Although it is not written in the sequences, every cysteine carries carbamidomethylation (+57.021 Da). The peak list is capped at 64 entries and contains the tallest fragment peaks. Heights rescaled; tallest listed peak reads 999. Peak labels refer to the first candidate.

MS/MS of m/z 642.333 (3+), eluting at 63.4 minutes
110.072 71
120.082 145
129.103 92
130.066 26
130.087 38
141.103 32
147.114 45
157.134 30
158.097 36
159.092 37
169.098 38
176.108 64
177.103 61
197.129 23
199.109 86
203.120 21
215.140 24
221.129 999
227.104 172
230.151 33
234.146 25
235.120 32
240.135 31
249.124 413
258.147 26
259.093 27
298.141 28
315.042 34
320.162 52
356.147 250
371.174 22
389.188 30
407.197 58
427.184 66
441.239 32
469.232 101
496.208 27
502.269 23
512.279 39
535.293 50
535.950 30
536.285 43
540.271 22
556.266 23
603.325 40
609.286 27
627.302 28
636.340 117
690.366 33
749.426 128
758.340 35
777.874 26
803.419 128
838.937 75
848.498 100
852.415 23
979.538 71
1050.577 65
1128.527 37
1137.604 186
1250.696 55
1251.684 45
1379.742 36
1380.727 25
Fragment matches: 407.20 [y3]; 535.29 [y4]; 636.34 [y5]; 749.43 [y6]; 848.50 [y7]; 979.54 [y8]; 1050.58 [y9]; 1137.60 [y10]; 1250.70 [y11]; 1379.74 [y12]; 690.37 [y12^2]; 803.42 [y14^2]; 535.95 [y14^3]; 838.94 [y15^2]; 249.12 [b2]; 320.16 [b3]; 258.15 [y2-18]; 389.19 [y3-18]; 221.13 [a2]; 141.10 [int. AP-28]; 169.10 [int. AP]; 197.13 [int. LT-18]; 199.11 [int. PE-28]; 215.14 [int. LT]; 227.10 [int. PE]; 230.15 [int. TK]; 259.09 [int. EE]; 298.14 [int. APE]; 356.15 [int. PEE]; 427.18 [int. APEE]; 469.23 [int. PEEI]; 556.27 [int. PEEIS]; 627.30 [int. PEEISA]; 120.08 [Imm-F]; 536.29 [y14^3 13C]
Best hit: TFAPEEISAMVLTKMKE
P(correct): 99%
Alternative assignments: n/a
Calculated mass: 1923.9686 Da
Intensity explained: 78%
Protein's organism: Homo sapiens
Neutral mass: 1923.977 Da

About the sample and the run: organism=Homo sapiens. The fragmentation method was HCD.